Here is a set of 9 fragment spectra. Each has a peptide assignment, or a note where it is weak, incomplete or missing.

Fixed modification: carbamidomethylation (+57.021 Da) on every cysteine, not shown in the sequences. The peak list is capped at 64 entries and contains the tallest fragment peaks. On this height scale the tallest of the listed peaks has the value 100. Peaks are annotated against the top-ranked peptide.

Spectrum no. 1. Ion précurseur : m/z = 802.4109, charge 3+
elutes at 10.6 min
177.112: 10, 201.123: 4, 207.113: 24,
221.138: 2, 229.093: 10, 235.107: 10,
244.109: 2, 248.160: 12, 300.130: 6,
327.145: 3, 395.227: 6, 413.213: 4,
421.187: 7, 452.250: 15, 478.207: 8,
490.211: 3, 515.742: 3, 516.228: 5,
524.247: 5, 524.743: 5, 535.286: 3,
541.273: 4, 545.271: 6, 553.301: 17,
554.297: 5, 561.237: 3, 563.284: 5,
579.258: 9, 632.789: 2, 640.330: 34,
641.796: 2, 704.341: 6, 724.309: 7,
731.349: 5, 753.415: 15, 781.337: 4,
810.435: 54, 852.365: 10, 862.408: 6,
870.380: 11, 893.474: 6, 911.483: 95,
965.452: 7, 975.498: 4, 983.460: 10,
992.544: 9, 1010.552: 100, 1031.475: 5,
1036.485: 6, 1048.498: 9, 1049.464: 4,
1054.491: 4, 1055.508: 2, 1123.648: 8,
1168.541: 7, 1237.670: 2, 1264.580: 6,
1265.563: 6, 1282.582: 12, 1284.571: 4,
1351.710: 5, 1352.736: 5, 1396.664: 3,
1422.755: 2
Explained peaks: 248.160 [y2 +TK], 395.227 [y3 +F], 452.250 [y4 +G], 553.301 [y5 +T], 640.330 [y6 +S], 753.415 [y7 +L], 810.435 [y8 +G], 911.483 [y9 +T], 1010.552 [y10 +V], 1123.648 [y11 +I], 1237.670 [y12 +N], 1351.710 [y13 +N], 1422.755 [y14 +A], 235.107 [b2 +AY], 421.187 [b3 +W], 478.207 [b4 +G], 579.258 [b5 +T], 870.380 [b8 +YGA], 983.460 [b9 +L], 1054.491 [b10 +A], 1168.541 [b11 +N], 1282.582 [b12 +N], 535.286 [y5-H2O], 893.474 [y9-H2O], 992.544 [y10-H2O], 724.309 [b6-H2O], 781.337 [b7-H2O], 852.365 [b8-H2O], 965.452 [b9-H2O], 1036.485 [b10-H2O], 1264.580 [b12-H2O], 1265.563 [b12-NH3], 207.113 [a2], 201.123 [int. VT], 229.093 [int. NN], 244.109 [int. WG], 300.130 [int. ANN], 413.213 [int. LANN]
Top candidate: AYWGTYGALANNIVTGLSTGFTK
Chance of being right: 0.75
Alternatives: another sequence or form (0.25)

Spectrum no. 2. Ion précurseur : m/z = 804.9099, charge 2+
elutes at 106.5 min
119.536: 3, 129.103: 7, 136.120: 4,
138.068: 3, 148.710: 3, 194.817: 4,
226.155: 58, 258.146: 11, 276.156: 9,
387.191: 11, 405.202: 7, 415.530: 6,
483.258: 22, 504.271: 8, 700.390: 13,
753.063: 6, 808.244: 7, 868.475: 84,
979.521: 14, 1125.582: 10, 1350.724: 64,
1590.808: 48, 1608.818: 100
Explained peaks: 276.156 [y2 +EK], 405.202 [y3 +E], 504.271 [y4 +V], 700.390 [y6 +PV], 868.475 [y8 +PA], 1125.582 [y10 +QE], 1350.724 [y12 +PK], 129.103 [y1-H2O], 258.146 [y2-H2O], 387.191 [y3-H2O], 979.521 [y9-H2O], 1608.818 [precursor], 226.155 [int. PK], 483.258 [int. EPKQ]
Top candidate: EEPKQEPAPVVEEK
Chance of being right: 0.99

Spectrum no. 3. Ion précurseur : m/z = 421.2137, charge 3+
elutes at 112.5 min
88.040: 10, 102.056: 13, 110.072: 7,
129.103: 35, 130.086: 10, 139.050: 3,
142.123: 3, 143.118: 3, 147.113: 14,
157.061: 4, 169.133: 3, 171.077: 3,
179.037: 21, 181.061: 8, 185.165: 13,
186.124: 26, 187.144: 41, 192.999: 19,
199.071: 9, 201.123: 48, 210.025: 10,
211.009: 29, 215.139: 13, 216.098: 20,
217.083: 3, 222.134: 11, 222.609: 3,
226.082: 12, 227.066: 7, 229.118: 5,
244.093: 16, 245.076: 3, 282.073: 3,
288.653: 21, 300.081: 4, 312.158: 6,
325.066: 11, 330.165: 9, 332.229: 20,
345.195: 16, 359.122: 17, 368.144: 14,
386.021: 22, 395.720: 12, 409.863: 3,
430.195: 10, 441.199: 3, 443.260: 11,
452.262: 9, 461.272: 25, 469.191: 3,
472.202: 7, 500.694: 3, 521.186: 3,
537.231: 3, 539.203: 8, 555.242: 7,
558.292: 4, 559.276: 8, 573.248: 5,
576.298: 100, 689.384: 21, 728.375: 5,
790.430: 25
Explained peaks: 147.113 [y1 +K], 332.229 [y3 +GK], 461.272 [y4 +E], 576.298 [y5 +N(deam)], 288.653 [y5^2], 689.384 [y6 +I], 345.195 [y6^2], 790.430 [y7 +T], 395.720 [y7^2], 452.262 [y8^2 +I], 244.093 [b2 +NE], 359.122 [b3 +D], 472.202 [b4 +I], 573.248 [b5 +T], 129.103 [y1-H2O], 130.086 [y1-NH3], 443.260 [y4-H2O], 222.134 [y4-H2O^2], 558.292 [y5-H2O], 559.276 [y5-NH3], 226.082 [b2-H2O], 227.066 [b2-NH3], 555.242 [b5-H2O], 216.098 [a2], 186.124 [int. GK], 187.144 [int. IT-CO], 201.123 [int. DI-CO], 215.139 [int. IT], 217.083 [int. ED-CO], 229.118 [int. DI], 245.076 [int. ED], 312.158 [int. DIT-H2O], 330.165 [int. DIT], 430.195 [int. N(deam)EGK], 88.040 [imm(D)], 102.056 [imm(E)]
Top candidate: NEDITIN(deam)EGKK
Chance of being right: 0.99

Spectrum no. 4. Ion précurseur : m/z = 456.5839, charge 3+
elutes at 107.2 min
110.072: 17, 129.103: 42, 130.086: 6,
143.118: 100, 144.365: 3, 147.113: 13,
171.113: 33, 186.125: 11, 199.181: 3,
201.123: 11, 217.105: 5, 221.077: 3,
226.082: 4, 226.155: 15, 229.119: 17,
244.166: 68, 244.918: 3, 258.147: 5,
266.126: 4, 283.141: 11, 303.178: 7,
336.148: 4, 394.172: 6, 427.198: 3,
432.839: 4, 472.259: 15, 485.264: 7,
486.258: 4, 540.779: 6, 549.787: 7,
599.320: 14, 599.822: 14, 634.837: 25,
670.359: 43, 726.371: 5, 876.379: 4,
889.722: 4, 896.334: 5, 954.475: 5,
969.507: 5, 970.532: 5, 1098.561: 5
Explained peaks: 147.113 [y1 +K], 244.166 [y2 +P], 472.259 [y4 +PM], 670.359 [y6 +PT], 485.264 [y9^2 +NGK], 1098.561 [y10 +E], 549.787 [y10^2], 599.320 [y11^2 +V], 634.837 [y12^2 +A], 171.113 [b2 +VA], 129.103 [y1-H2O], 130.086 [y1-NH3], 226.155 [y2-H2O], 540.779 [y10-H2O^2], 143.118 [a2], 186.125 [int. GK], 201.123 [int. VE-CO], 229.119 [int. VE], 427.198 [int. PTPM], 599.822 [y11^2 isotope]
Top candidate: VAVENGKPTPMPK
Chance of being right: 0.99

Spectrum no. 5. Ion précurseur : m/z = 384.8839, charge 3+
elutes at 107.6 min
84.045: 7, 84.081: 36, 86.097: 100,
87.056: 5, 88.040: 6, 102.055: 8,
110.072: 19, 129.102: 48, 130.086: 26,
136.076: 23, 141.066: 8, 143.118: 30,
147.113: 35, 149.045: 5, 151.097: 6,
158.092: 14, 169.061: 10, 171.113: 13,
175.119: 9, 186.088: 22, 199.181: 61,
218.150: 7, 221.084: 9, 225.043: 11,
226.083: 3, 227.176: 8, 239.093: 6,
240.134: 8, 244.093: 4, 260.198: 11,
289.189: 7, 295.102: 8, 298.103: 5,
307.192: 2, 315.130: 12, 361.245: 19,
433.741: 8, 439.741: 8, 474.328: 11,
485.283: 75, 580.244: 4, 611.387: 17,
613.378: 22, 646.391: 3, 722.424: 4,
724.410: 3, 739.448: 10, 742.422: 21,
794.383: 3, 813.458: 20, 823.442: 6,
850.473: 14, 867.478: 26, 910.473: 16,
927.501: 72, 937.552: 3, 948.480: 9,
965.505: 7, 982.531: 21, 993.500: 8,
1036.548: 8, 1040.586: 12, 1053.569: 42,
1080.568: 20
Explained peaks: 147.113 [y1 +K], 260.198 [y2 +L], 361.245 [y3 +T], 474.328 [y4 +I], 611.387 [y5 +H], 739.448 [y6 +Q], 982.531 [y8 +NE], 1053.569 [y9 +A], 171.113 [b2 +VA], 129.102 [y1-H2O], 130.086 [y1-NH3], 722.424 [y6-NH3], 850.473 [y7-H2O], 965.505 [y8-NH3], 1036.548 [y9-NH3], 143.118 [a2], 315.130 [int. ANE], 84.045 [imm(E-H2O)], 84.081 [imm(K-NH3)], 86.097 [imm(L/I)], 87.056 [imm(N)], 102.055 [imm(E)], 110.072 [imm(H)]
Top candidate: VANEQHITLK
Chance of being right: 0.75
Alternatives: another sequence or form (0.25)

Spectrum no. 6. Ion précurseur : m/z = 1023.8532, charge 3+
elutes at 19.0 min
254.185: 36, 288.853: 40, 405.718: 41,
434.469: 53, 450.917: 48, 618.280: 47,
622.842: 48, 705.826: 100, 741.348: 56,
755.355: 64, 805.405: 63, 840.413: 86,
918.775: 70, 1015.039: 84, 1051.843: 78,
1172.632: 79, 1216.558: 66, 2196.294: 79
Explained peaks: 1172.632 [y11], 1216.558 [b10], 705.826 [b12^2 +HG], 755.355 [b13^2 +V], 840.413 [b15^2 +VA]
Top candidate: AVYDRN(deam)GYLYHGVVAAFAESLRENGIAL
Chance of being right: 0.50
Alternatives: another sequence or form (0.50)

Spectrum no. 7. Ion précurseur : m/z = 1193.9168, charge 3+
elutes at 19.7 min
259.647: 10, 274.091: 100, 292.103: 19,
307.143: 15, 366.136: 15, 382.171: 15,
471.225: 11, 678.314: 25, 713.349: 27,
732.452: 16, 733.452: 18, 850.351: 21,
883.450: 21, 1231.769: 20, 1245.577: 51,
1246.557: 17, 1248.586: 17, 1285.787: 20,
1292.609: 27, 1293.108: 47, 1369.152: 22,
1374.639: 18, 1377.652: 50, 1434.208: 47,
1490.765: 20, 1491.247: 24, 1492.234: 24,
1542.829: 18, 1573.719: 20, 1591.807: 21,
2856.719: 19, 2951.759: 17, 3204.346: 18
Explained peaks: 307.143 [y2 +CK], 678.314 [y5 +LEE], 850.351 [y7 +GD], 1245.577 [y11], 1374.639 [y12 +Q(deam)], 1292.609 [y23^2], 1377.652 [y25^2 +GL], 1434.208 [y26^2 +L], 1490.765 [y27^2 +I], 471.225 [b5], 713.349 [b7 +EI], 883.450 [b9 +LG], 1248.586 [y22-NH3^2], 1369.152 [y25-NH3^2], 382.171 [b4-H2O], 1293.108 [y23^2 isotope]
Top candidate: AEAQAEILGLAQQVANNFHSIQ(deam)GPIQGDLEECK
Chance of being right: 0.45
Alternatives: AEAQAEILGLAQQVANN(deam)FHSIQGPIQGDLEECK (0.10); AEAQAEILGLAQQVAN(deam)NFHSIQGPIQGDLEECK (0.10); AEAQAEILGLAQQVANNFHSIQGPIQ(deam)GDLEECK (0.10); another sequence or form (0.25)
Same sequence; the site is what is uncertain.

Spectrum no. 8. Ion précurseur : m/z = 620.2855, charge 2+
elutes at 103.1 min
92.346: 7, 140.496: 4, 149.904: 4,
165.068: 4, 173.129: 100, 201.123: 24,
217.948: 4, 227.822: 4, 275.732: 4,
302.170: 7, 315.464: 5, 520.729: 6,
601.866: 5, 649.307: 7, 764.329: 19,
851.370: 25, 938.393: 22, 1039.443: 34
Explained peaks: 649.307 [y6], 764.329 [y7 +D], 851.370 [y8 +S], 938.393 [y9 +S], 1039.443 [y10 +T], 201.123 [b2 +SI], 302.170 [b3 +T], 173.129 [a2]
Top candidate: SITSSDSQAMGR
Chance of being right: 0.90

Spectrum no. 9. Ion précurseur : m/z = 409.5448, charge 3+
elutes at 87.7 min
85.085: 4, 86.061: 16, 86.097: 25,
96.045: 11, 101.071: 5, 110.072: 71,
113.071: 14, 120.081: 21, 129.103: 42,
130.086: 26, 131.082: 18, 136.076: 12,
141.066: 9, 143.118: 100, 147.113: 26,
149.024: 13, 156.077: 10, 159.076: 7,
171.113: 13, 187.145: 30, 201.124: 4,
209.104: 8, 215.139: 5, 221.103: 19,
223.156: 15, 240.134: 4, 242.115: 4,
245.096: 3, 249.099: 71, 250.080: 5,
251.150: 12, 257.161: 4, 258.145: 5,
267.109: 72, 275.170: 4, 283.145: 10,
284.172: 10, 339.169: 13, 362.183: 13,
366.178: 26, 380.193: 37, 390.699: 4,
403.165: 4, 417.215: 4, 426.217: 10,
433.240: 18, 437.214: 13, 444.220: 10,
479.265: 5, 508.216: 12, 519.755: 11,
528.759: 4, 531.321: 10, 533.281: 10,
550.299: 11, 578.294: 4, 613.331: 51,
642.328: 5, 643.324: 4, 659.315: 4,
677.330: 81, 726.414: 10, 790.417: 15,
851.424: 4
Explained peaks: 147.113 [y1 +K], 275.170 [y2 +Q], 433.240 [y4 +SA], 677.330 [y6 +PM(ox)], 339.169 [y6^2], 790.417 [y7 +L], 528.759 [y9^2 +EH], 578.294 [y10^2 +V], 171.113 [b2 +AV], 437.214 [b4 +EH], 550.299 [b5 +L], 129.103 [y1-H2O], 130.086 [y1-NH3], 257.161 [y2-H2O], 258.145 [y2-NH3], 613.331 [y6-CH4SO], 659.315 [y6-H2O], 726.414 [y7-CH4SO], 519.755 [y9-H2O^2], 143.118 [a2], 362.183 [int. EHL-H2O], 366.178 [int. VEH], 380.193 [int. EHL], 403.165 [int. PM(ox)SA], 479.265 [int. VEHL], 86.097 [imm(L/I)], 101.071 [imm(Q)], 110.072 [imm(H)]
Top candidate: AVEHLPM(ox)SAQK
Chance of being right: 0.75
Alternatives: another sequence or form (0.25)

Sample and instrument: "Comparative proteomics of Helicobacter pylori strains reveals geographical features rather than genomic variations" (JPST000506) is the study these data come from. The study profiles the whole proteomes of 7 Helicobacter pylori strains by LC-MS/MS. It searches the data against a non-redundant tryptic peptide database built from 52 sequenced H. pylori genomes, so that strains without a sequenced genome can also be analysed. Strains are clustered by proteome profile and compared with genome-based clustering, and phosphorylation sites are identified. enzyme=trypsin.